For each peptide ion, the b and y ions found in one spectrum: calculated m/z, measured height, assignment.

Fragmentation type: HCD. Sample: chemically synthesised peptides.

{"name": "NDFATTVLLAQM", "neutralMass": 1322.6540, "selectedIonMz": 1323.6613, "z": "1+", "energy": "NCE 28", "data": [[377.1456,27.7,"b_3"],[448.1827,29.7,"b_4"],[549.2303,31.0,"b_5"],[650.2780,24.3,"b_6"],[749.3464,64.7,"b_7"],[862.4305,100.0,"b_8"],[975.5146,31.2,"b_9"]]}

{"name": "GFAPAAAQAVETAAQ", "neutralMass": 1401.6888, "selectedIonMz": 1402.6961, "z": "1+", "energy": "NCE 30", "data": [[147.0764,10.5,"y_1"],[205.0972,2.8,"b_2"],[218.1135,9.3,"y_2"],[276.1343,12.4,"b_3"],[289.1506,4.7,"y_3"],[373.1870,18.5,"b_4"],[390.1983,10.8,"y_4"],[444.2242,35.2,"b_5"],[515.2612,66.5,"b_6"],[519.2409,9.5,"y_5"],[586.2984,77.1,"b_7"],[618.3093,6.2,"y_6"],[689.3464,6.2,"y_7"],[714.3569,68.6,"b_8"],[785.3940,100.0,"b_9"],[817.4050,6.4,"y_8"],[884.4625,62.9,"b_10"],[1013.5051,21.2,"b_11"],[1114.5527,17.3,"b_12"],[1127.5691,20.5,"y_12"],[1185.5898,12.4,"b_13"],[1256.6270,8.4,"b_14"]]}

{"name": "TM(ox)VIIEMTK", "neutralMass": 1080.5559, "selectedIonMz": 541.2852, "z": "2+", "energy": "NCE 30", "data": [[147.1128,89.4,"y_1"],[248.1605,13.1,"y_2"],[249.0903,62.7,"b_2"],[348.1588,26.7,"b_3"],[379.2010,15.8,"y_3"],[461.2428,8.1,"b_4"],[621.3276,41.9,"y_5"],[734.4117,51.8,"y_6"],[833.4801,100.0,"y_7"],[980.5155,2.4,"y_8"]]}

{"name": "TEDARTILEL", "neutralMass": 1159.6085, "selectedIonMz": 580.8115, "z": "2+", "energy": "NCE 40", "data": [[132.1019,92.8,"y_1"],[231.0975,27.0,"b_2"],[337.6588,9.3,"b_6^2"],[346.1245,12.2,"b_3"],[573.2627,33.6,"b_5"],[674.3104,64.8,"b_6"],[787.3945,100.0,"b_7"],[815.4985,35.2,"y_7"],[900.4785,56.7,"b_8"],[930.5255,70.2,"y_8"],[1029.5211,36.7,"b_9"]]}

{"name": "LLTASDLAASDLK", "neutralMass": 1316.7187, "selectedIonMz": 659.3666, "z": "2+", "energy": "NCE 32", "data": [[147.1128,22.1,"y_1"],[227.1754,81.5,"b_2"],[260.1969,33.6,"y_2"],[328.2231,23.7,"b_3"],[375.2238,10.1,"y_3"],[399.2602,2.8,"b_4"],[460.2402,2.5,"y_9^2"],[462.2558,25.4,"y_4"],[486.2922,2.4,"b_5"],[533.2930,33.2,"y_5"],[546.2826,2.8,"y_11^2"],[601.3192,3.2,"b_6"],[604.3301,43.6,"y_6"],[714.4033,2.9,"b_7"],[717.4141,38.3,"y_7"],[832.4411,33.0,"y_8"],[856.4775,3.6,"b_9"],[919.4731,73.5,"y_9"],[990.5102,43.6,"y_10"],[1058.5364,1.7,"b_11"],[1091.5579,100.0,"y_11"],[1204.6420,6.8,"y_12"]]}

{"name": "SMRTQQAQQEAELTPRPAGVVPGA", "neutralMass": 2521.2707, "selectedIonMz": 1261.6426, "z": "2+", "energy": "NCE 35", "data": [[244.1292,100.0,"y_3"],[375.1809,23.5,"b_3"],[476.2286,24.2,"b_4"],[604.2872,22.4,"b_5"],[920.5312,49.5,"y_10"],[931.4414,35.7,"b_8"],[1021.5789,33.0,"y_11"],[1090.5475,21.6,"b_20^2"],[1134.6630,42.9,"y_12"],[1188.5426,51.6,"b_10"],[1218.1266,26.6,"y_23^2"],[1334.7427,43.3,"y_14"],[1388.6223,66.1,"b_12"],[1463.7853,27.6,"y_15"],[1602.7540,29.3,"b_14"]]}